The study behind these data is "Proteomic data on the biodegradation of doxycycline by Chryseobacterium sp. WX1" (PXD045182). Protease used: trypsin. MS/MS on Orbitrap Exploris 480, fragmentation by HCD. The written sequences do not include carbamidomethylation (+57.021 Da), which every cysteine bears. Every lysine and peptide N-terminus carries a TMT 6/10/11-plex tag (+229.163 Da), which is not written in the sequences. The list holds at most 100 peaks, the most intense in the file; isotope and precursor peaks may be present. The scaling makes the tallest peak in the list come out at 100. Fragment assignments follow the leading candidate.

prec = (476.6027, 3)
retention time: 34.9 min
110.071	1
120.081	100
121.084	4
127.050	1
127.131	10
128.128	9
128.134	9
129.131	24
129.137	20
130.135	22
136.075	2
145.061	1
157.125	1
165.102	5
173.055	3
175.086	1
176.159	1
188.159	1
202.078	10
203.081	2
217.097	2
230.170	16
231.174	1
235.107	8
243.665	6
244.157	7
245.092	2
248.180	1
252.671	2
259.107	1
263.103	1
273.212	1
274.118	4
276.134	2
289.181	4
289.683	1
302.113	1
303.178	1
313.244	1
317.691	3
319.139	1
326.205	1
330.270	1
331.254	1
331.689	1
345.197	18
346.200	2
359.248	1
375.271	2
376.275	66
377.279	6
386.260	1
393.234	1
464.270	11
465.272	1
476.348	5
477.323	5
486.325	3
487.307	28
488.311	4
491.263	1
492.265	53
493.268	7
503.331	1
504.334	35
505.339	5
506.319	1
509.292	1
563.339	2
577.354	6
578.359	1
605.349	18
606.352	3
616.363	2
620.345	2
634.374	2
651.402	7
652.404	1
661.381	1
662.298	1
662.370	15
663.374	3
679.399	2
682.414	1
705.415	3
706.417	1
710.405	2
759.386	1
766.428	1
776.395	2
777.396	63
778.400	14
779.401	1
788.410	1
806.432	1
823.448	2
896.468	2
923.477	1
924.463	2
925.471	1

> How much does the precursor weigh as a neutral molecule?
1426.786 Da; that is (m/z − 1.00728) times 3.

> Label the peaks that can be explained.
376.275 [y(1) +K], 504.334 [y(2) +Q], 252.671 [y(2)++], 651.402 [y(3) +F], 326.205 [y(3)++], 766.428 [y(4) +D], 823.448 [y(5) +G], 345.197 [b(1) +D], 492.265 [b(2) +F], 605.349 [b(3) +I], 662.370 [b(4) +G], 777.396 [b(5) +D], 924.463 [b(6) +F], 359.248 [y(1)-NH3], 486.325 [y(2)-H2O], 487.307 [y(2)-NH3], 244.157 [y(2)-NH3++], 634.374 [y(3)-NH3], 317.691 [y(3)-NH3++], 759.386 [b(5)-H2O], 464.270 [a(2)], 577.354 [a(3)], 896.468 [a(6)], 145.061 [internal-GD-CO], 173.055 [internal-GD], 235.107 [internal-DF-CO], 263.103 [internal-DF], 276.134 [internal-FQ], 120.081 [imm(F)], 230.170 [cleaved tag], 127.131 [reporter], 128.128 [reporter], 128.134 [reporter], 129.131 [reporter], 129.137 [reporter], 130.135 [reporter], 121.084 [imm(F) isotope], 231.174 [cleaved tag isotope], 346.200 [b(1) isotope], 377.279 [y(1) isotope], 465.272 [a(2) isotope], 488.311 [y(2)-NH3 isotope], 493.268 [b(2) isotope], 505.339 [y(2) isotope], 578.359 [a(3) isotope], 606.352 [b(3) isotope], 652.404 [y(3) isotope], 663.374 [b(4) isotope], 778.400 [b(5) isotope], 779.401 [b(5) 2nd isotope], 925.471 [b(6) isotope]

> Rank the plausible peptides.
- DFIGDFQK - confident

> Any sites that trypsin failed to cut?
No, none.